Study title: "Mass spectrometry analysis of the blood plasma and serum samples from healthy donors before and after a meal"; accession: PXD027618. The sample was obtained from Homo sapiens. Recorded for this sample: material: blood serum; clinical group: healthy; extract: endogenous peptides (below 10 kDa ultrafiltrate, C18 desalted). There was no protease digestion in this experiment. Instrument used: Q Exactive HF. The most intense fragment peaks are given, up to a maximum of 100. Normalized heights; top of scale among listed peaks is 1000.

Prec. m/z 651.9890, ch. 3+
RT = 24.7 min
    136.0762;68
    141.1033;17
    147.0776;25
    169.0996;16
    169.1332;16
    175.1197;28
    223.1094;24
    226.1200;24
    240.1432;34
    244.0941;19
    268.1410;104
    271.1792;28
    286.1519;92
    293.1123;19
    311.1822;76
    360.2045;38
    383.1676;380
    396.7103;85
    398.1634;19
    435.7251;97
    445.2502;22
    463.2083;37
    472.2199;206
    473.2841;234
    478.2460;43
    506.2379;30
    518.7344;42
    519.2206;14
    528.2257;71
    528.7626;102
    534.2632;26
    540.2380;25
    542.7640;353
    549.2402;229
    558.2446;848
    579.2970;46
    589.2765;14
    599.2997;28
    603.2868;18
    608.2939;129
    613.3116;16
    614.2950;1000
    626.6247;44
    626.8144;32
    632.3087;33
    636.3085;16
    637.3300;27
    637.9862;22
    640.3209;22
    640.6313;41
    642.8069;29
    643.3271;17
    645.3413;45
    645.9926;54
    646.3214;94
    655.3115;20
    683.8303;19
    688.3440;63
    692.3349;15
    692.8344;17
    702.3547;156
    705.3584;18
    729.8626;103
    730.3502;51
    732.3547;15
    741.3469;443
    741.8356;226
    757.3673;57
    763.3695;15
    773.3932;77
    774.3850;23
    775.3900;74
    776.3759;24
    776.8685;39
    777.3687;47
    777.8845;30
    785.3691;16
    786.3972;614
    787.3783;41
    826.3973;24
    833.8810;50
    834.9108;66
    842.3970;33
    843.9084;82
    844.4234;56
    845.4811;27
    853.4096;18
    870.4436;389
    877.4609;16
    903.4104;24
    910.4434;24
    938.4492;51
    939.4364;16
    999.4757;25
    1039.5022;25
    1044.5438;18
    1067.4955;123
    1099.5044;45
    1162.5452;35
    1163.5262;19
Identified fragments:
imm(Y) 136.0762
int PAG 226.1200
a2 240.1432
int GDA 244.0941
b2 268.1410
y2-17 271.1792
int YE 293.1123
b3 383.1676
b7^2 396.7103
y9^2 435.7251
y4 473.2841
b8^2 478.2460
int GRYE 506.2379
b9^2 542.7640
b5 579.2970
b11^2 626.8144
b6 636.3085
y6 645.3413
prec-18^3 645.9926
prec-17^3 646.3214
b12^2 655.3115
b13^2 683.8303
y13^2 688.3440
y7 702.3547
b14^2 741.3469
y8 773.3932
b7-17 775.3900
b15^2 776.8685
b15^2 iso1 777.3687
y15-17^2 777.8845
y15^2 786.3972
b16^2 833.8810
y16-18^2 834.9108
y16^2 843.9084
y9-17 853.4096
y9 870.4436
b17-17^2 903.4104
b8-17 938.4492
y10 999.4757
b9-17 1067.4955
y11 1162.5452
Assignment: (-17.03)-QRDPVGRYEPAGGDANRL
Conf.: very high
Bond coverage: 14 of 17
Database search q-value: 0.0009
Protein: Latent-transforming growth factor beta-binding protein 2 (LTBP2, Q14767)
Measured neutral mass: 1952.945 Da
Residues whose order the peaks leave open: Q1-R2, P4-V5, R17-L18